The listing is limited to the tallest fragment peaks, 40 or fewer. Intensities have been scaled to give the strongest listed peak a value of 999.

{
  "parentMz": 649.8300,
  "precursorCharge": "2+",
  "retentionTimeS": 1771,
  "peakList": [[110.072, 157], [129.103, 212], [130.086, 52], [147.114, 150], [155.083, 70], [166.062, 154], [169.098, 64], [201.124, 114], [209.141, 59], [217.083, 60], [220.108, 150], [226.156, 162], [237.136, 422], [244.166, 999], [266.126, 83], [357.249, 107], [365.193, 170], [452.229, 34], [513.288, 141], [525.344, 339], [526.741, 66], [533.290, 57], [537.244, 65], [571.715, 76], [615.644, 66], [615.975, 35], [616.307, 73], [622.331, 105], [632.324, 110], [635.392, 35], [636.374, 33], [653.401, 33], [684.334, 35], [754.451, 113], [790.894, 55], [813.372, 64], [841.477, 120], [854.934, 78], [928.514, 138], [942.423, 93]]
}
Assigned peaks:
y1-18 129.10
y1-17 130.09
y1 147.11
int(GP) 155.08
int(PA) 169.10
b2 217.08
y2-18 226.16
y2 244.17
y3 357.25
y10(2+) 513.29
y5 525.34
y11-17(2+) 533.29
y6-17 636.37
y6 653.40
y7 754.45
y8 841.48
y9 928.51
b10 942.42
Ranked matches:
1) TDGPSSTQPALPK - 0.90
Modifications: none; Mass error: -4.6 ppm; Explained intensity: 57%; Bonds covered: 10 of 12; Measured neutral mass: 1297.645 Da; Stretches of unproven order: T1-D2, P9-A10

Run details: The biological source of the sample is Homo sapiens. Precursor fragmentation: HCD.